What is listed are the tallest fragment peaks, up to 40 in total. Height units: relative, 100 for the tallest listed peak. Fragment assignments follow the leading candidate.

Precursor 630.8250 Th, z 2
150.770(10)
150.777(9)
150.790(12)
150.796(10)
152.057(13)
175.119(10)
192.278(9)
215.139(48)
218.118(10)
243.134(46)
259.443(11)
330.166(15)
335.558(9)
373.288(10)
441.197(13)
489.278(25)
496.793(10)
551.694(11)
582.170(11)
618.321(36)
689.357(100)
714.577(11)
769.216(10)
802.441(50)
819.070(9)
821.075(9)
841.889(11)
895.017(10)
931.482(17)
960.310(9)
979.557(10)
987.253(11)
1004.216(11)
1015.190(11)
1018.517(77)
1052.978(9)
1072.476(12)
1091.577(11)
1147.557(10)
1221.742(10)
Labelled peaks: y1 +R 175.12, y4 +LNS 489.28, y5 +E 618.32, y6 +A 689.36, y7 +L 802.44, y8 +E 931.48, y9 +S 1018.52, y10 +E 1147.56, b2 +LE 243.13, b3 +S 330.17, b4-18 441.20, a2 215.14
Proposed sequence: LESELAELNSR, probability 99%
Modified residues: none; Chemical formula: C52H89N15O21; Monoisotopic mass: 1259.6357 Da

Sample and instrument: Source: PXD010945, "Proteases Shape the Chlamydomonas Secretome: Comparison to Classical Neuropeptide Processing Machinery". Sample origin: Chlamydomonas reinhardtii. The sample: material: soluble secretome of mating gametes; extract: SDS-PAGE gel slice, tryptic digest. The digest was prepared with trypsin. The experiment used Orbitrap Fusion as its mass spectrometer.